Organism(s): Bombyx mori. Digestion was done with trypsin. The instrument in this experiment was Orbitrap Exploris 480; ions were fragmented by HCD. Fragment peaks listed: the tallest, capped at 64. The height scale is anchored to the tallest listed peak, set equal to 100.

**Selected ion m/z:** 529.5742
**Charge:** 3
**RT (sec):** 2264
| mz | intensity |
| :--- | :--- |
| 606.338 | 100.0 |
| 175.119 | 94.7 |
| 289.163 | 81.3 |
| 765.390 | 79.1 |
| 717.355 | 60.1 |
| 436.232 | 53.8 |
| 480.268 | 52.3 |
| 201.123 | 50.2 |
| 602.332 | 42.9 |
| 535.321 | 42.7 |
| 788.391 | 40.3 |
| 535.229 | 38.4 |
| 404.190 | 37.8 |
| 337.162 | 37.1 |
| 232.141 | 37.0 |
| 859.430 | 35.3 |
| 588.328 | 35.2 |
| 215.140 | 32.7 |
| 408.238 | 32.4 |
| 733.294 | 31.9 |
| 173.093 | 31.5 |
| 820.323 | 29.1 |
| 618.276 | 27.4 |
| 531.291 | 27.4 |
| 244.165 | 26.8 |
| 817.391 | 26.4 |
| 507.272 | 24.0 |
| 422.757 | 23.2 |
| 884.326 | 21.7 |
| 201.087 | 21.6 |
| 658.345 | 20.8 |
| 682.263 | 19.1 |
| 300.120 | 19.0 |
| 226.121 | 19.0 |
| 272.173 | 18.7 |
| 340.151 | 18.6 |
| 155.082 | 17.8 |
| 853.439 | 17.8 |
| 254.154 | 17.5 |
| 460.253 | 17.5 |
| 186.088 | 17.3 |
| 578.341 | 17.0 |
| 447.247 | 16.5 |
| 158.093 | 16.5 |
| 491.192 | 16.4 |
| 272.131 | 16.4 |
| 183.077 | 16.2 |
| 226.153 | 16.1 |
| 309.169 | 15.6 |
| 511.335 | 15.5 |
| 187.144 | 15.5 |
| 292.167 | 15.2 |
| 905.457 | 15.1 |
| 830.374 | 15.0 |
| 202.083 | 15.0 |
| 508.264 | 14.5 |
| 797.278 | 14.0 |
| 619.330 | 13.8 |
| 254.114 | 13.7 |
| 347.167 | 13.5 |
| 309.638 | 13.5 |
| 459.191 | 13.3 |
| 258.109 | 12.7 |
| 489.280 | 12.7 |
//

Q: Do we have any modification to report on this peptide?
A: Yes. To be listed: oxidation on M11.

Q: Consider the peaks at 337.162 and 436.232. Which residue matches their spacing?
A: The peaks are 99.070 apart, matching valine (V) with residue mass 99.068.

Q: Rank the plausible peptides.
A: AGAHVVAPSDM(ox)MDNR (highly likely, 95%)

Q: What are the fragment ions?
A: 175.119 [y1+]; 289.163 [y2+]; 404.190 [y3+]; 535.229 [y4+]; 682.263 [y5+]; 884.326 [y7+]; 491.192 [y8++]; 337.162 [b4+]; 436.232 [b5+]; 606.338 [b7+]; 905.457 [b10+]; 158.093 [y1-NH3+]; 733.294 [y6-CH4SO+]; 820.323 [y7-CH4SO+]; 459.191 [y8-CH4SO++]; 588.328 [b7-H2O+]; 309.169 [a4+]; 408.238 [a5+]; 578.341 [a7+]; 300.120 [internal PSD]

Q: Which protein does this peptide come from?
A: Delta-aminolevulinic acid dehydratase (692373, A0A8R2G9E3), residues 165 to 179; it is shared, with other genes numbering 1.

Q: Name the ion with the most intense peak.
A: m/z 606.338 is due to b7+, that is, the first 7 residues (AGAHVVA), charge 1+.

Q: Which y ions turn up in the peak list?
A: y1, y2, y3, y4, y5, y7 and y8.

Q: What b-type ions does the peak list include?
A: b4, b5, b7 and b10.